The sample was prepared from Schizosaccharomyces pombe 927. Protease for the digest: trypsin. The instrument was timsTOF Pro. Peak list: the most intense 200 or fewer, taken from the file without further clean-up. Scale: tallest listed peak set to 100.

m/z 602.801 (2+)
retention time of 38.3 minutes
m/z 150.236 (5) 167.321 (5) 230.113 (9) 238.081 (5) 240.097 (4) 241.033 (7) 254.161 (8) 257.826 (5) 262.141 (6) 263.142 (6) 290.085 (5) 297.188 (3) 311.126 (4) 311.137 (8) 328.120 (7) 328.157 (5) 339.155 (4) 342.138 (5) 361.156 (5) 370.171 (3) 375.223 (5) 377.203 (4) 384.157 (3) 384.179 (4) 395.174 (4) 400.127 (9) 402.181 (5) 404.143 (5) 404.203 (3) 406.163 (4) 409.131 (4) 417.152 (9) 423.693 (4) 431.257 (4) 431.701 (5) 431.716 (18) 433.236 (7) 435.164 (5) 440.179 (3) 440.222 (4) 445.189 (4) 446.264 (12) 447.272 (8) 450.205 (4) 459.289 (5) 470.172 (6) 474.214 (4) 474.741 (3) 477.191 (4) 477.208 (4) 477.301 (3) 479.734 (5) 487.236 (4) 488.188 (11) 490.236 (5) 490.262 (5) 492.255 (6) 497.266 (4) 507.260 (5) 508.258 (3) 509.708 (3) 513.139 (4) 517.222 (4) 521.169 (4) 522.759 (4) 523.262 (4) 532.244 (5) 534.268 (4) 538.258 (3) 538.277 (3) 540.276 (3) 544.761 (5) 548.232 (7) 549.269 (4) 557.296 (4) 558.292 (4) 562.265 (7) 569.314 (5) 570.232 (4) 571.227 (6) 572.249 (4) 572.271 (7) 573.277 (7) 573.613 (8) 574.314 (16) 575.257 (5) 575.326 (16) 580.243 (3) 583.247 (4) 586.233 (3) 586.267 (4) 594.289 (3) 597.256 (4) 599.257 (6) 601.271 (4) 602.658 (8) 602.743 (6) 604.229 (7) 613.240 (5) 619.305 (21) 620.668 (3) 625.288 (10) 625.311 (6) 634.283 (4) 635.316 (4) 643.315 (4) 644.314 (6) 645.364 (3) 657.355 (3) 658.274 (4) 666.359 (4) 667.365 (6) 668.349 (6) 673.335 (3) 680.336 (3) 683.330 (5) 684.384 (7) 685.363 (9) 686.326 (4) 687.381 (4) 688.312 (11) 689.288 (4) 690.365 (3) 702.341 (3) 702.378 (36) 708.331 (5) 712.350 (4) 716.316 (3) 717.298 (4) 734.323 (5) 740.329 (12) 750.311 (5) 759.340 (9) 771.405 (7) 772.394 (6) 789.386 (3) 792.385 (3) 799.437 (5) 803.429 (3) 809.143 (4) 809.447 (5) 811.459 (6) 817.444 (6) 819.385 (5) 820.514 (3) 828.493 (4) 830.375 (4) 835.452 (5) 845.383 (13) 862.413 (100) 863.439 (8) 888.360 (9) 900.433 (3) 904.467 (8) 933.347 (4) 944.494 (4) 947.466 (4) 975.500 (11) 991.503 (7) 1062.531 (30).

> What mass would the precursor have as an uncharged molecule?
1203.587 Da, where the mass equals 2 times (m/z − 1.00728).

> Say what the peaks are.
| m/z | ion |
|---|---|
| 262.141 | y2 +DK |
| 375.223 | y3 +I |
| 446.264 | y4 +A |
| 574.314 | y5 +Q |
| 702.378 | y6 +Q |
| 862.413 | y7 +C(cam) |
| 431.701 | y7^2 |
| 975.500 | y8 +I |
| 1062.531 | y9 +S |
| 230.113 | b3 +AAS |
| 759.340 | b7 |
| 830.375 | b8 +A |
| 557.296 | y5-NH3 |
| 685.363 | y6-NH3 |
| 845.383 | y7-NH3 |
| 479.734 | y8-NH3^2 |
| 522.759 | y9-H2O^2 |
| 594.289 | prec-NH3^2 |
| 361.156 | internal SIC(cam) |
| 402.181 | internal IC(cam)Q |
| 417.152 | internal C(cam)QQ |
| 488.188 | internal C(cam)QQA |
| 523.262 | y9-H2O^2 13C |

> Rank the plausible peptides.
AASIC(cam)QQAIDK
Probability correct: 99%

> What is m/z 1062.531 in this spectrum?
You are looking at y9 at m/z 1062.531, which corresponds to the last 9 residues (SICQQAIDK), charge 1+.

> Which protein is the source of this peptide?
Aconitate hydratase, mitochondrial (SPAC24C9.06c, O13966), residues 403 to 413.

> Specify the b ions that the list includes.
b3, b7 and b8.